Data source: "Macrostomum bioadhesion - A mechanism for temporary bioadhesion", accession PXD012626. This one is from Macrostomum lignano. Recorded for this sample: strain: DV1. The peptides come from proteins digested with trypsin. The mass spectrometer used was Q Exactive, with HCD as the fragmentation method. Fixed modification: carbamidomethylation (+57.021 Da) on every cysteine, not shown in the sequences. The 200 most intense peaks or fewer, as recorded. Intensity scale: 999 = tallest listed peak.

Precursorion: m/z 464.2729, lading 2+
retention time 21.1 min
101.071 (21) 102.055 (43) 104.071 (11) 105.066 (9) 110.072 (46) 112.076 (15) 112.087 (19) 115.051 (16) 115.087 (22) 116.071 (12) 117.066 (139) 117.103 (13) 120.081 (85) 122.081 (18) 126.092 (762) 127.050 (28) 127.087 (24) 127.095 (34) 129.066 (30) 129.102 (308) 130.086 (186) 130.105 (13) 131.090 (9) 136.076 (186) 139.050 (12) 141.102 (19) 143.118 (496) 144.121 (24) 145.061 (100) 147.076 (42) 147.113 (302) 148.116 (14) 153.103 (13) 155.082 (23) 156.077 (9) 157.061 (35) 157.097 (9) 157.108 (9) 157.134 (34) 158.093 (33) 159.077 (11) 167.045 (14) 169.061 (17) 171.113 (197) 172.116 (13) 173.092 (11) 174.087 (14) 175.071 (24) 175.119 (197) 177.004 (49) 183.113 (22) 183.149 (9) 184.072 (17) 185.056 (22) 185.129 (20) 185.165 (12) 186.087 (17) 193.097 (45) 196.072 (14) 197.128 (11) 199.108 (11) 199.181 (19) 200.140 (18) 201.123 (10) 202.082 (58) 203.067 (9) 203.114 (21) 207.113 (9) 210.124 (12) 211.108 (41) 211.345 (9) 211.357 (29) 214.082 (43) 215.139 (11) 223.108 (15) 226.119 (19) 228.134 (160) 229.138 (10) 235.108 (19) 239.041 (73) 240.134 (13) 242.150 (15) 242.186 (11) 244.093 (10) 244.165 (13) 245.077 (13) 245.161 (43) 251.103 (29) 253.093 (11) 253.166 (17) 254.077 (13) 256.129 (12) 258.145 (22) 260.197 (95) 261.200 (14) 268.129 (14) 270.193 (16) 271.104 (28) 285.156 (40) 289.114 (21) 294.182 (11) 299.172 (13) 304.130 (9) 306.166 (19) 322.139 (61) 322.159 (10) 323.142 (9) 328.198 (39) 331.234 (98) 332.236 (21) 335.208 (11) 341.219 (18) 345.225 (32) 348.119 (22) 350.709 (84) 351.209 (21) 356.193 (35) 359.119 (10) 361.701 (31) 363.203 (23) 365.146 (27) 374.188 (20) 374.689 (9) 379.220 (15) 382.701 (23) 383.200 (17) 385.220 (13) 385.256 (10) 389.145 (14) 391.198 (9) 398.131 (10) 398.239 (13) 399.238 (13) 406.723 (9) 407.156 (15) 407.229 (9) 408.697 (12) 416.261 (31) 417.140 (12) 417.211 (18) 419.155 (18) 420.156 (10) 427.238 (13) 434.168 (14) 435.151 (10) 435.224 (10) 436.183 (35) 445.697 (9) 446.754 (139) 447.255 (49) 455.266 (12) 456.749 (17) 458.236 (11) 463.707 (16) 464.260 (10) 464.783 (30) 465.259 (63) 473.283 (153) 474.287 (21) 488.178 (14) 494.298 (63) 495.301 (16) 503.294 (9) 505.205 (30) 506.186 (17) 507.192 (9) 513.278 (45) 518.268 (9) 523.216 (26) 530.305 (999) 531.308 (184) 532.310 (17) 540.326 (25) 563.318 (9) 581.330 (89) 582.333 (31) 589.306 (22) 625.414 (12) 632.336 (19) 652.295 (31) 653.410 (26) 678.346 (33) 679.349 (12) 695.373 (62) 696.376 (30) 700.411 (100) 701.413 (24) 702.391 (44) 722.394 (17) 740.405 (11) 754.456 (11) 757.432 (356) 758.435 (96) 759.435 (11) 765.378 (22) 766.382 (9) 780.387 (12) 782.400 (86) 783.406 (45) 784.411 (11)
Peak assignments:
- y1 +R, 175.119
- y4 +AIN, 473.283
- y5 +G, 530.305
- y7 +LG, 700.411
- y7++, 350.709
- b2 +VQ, 228.134
- b3 +L, 341.219
- b4 +G, 398.239
- b5 +G, 455.266
- y1-H2O, 157.108
- y1-NH3, 158.093
- y3-NH3, 385.220
- y5-NH3, 513.278
- b2-H2O, 210.124
- b2-NH3, 211.108
- a2, 200.140
- internal-GGA, 186.087
- internal-GAI, 242.150
- internal-QLG, 299.172
- internal-QLGG, 356.193
- immonium Q, 101.071
- immonium R-NH3, 112.087
- b2 isotope, 229.138
- y7++ isotope, 351.209
- y4 isotope, 474.287
- y5 isotope, 531.308
- y5 2nd isotope, 532.310
- y7 isotope, 701.413
Proposed sequence: VQLGGAINR - 0.90
Precursor mass error: +1.6 ppm
Bond coverage: 5 of 8
Measured neutral mass: 926.531 Da
Stretches of unproven order: V1-Q2, A6-N8